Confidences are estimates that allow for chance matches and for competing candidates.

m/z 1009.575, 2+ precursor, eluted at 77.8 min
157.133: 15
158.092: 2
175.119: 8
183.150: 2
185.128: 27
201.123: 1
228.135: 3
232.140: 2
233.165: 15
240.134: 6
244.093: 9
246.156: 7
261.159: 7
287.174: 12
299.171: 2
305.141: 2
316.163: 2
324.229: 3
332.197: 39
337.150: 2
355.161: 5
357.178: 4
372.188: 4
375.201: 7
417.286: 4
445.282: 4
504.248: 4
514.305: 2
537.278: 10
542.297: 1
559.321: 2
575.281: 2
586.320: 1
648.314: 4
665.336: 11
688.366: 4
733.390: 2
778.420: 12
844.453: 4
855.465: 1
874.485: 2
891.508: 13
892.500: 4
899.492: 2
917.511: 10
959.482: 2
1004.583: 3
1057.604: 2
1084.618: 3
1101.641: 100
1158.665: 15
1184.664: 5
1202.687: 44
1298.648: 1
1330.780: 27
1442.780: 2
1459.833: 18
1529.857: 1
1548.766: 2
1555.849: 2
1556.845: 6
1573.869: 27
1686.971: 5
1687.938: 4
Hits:
* AIFINEKTPILIQGFTGR (almost certain)
Elemental formula: C94H152N24O25; Calculated mass: 2017.1360 Da; Bond coverage: 14 of 17; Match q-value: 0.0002; Measured neutral mass: 2017.135 Da; Order not fixed by the main ion series: A1-I2, G14-T16
Annotation: 175.119 (y1 +R) | 232.140 (y2 +G) | 537.278 (y5 +GFT) | 665.336 (y6 +Q) | 778.420 (y7 +I) | 891.508 (y8 +L) | 1004.583 (y9 +I) | 1101.641 (y10 +P) | 1202.687 (y11 +T) | 1330.780 (y12 +K) | 1459.833 (y13 +E) | 1573.869 (y14 +N) | 185.128 (b2 +AI) | 332.197 (b3 +F) | 445.282 (b4 +I) | 559.321 (b5 +N) | 688.366 (b6 +E) | 917.511 (b8 +KT) | 158.092 (y1-NH3) | 316.163 (y3-NH3) | 648.314 (y6-NH3) | 874.485 (y8-NH3) | 1084.618 (y10-NH3) | 1555.849 (y14-H2O) | 1556.845 (y14-NH3) | 542.297 (b5-NH3) | 899.492 (b8-H2O) | 157.133 (a2) | 417.286 (a4) | 228.135 (int(IN)) | 233.165 (int(IF-CO)) | 244.093 (int(NE)) | 261.159 (int(IF)) | 299.171 (int(IQG)) | 324.229 (int(PIL)) | 357.178 (int(INE)) | 372.188 (int(NEK)) | 375.201 (int(FIN)) | 504.248 (int(FINE))

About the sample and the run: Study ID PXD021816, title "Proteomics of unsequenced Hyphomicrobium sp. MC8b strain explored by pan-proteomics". The sample derives from Hyphomicrobium sp. MC8b. Sample details: strain: MC8b; material: cells; medium: mineral minimal medium; time: exponential phase; genome: PRJEB40967. Digestion was done with trypsin. Instrument = Q Exactive HF.